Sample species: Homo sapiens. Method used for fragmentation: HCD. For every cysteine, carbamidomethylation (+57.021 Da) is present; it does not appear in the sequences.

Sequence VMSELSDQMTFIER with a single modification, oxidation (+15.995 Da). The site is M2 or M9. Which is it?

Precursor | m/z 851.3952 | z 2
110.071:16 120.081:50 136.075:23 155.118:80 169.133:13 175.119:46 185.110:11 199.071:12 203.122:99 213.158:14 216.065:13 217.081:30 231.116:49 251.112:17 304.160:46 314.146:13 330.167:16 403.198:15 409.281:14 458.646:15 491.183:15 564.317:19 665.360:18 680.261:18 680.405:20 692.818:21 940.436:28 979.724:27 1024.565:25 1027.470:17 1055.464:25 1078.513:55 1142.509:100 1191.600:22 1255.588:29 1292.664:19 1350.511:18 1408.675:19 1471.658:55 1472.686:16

The peptide is VMSELSDQM(ox)TFIER; the site is M9. It is M9, and not M2, that fits b(2) at 231.116, y(9) at 1142.509 and y(12) at 1471.658.

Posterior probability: 99%
Fragment annotation: y(9) 1142.509 | a(2) 203.122 | y(9)-CH4SO 1078.513 | y(12) 1471.658 | immonium F 120.081 | b(2) 231.116 | y(2) 304.160 | y(1) 175.119 | int. SE 217.081 | y(10) 1255.588 | y(7) 940.436 | y(8) 1055.464 | y(10)-CH4SO 1191.600 | y(11)(2+) 692.818 | y(4) 564.317 | y(5) 665.360 | int. SE-H2O 199.071